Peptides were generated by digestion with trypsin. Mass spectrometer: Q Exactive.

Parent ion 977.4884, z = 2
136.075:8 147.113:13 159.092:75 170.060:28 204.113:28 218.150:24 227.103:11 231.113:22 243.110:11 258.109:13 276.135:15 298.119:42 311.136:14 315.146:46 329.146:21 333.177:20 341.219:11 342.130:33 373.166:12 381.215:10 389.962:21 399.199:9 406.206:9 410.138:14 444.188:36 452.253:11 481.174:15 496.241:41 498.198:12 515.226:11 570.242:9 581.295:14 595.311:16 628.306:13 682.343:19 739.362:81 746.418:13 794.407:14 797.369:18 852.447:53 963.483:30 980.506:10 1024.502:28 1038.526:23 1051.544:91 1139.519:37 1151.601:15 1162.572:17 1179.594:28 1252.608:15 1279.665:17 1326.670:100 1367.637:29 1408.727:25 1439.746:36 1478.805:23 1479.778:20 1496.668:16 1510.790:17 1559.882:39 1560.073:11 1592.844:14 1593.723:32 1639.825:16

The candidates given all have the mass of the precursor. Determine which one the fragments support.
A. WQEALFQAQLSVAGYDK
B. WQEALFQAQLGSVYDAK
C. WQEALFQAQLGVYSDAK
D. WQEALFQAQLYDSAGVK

Candidate B: WQEALFQAQLGSVYDAK. b and y ions with a match: 14 for A, 19 for B, 17 for C and 14 for D.

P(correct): 0.99
Assigned peaks:
1326.670  y12
1051.544  y10
739.362  y7
159.092  immonium W
852.447  y8
315.146  b2
298.119  b2-NH3
496.241  y4
444.188  b3
1439.746  y13
963.483  y9-NH3
1179.594  y11
218.150  y2
329.146  internal QEA
333.177  y3
682.343  y6
1510.790  y14
1162.572  y11-NH3
595.311  y5
1639.825  y15
276.135  internal FQ
311.136  internal QEA-H2O
581.295  y11-H2O++
628.306  b5
147.113  y1
258.109  internal QE
498.198  b4-NH3
515.226  b4
980.506  y9
136.075  immonium Y
Likely co-fragmented peptide: FTLPEDIDTENVEASFK [z=2] - y3 381.215, y4 452.253, y7 794.407, y9 1024.502, y10 1139.519, y11 1252.608, y12 1367.637, y13 1496.668, y14 1593.723